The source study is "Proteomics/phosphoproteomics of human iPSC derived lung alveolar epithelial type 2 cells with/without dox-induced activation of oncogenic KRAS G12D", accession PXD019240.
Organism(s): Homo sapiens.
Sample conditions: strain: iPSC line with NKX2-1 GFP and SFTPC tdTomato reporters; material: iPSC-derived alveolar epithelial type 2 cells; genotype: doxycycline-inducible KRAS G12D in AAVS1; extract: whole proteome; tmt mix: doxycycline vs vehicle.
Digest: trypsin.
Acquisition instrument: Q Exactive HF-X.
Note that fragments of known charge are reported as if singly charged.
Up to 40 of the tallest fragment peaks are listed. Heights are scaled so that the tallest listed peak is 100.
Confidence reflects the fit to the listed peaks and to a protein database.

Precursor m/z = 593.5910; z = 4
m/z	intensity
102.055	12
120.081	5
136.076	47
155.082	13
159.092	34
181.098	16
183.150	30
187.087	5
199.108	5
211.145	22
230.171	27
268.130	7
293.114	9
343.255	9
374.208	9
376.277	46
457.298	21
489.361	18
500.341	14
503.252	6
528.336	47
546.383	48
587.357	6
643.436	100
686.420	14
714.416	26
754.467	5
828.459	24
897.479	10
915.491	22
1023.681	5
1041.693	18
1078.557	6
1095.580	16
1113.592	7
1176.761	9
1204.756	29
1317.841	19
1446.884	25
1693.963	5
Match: [+229.1629]-INAWNSPTLPIYEPGLK[+229.1629]
Conf.: 0.99
Formula: C106[13C]8H177N23[15N]2O29
Mass error: -0.2 ppm
Bond coverage: 11 of 16
Protein's organism: Homo sapiens
Neutral mass: 2370.335 Da
Residues whose order the peaks leave open: P7-T8, L9-E13
What each peak is:
643.436,y4
546.383,y3
136.076,immonium Y
528.336,b3
376.277,y1
159.092,immonium W
183.150,int. LP-28
230.171,intact tag
714.416,b4
828.459,b5
915.491,b6
211.145,int. LP
457.298,b2
489.361,y2
1095.580,b8-18
181.098,int. PT-18
686.420,a4
500.341,a3
155.082,int. PG
102.055,immonium E
897.479,b6-18
374.208,int. PIY
343.255,b1
293.114,int. YE
1113.592,b8
503.252,int. PIYE
199.108,int. PT
754.467,y5-18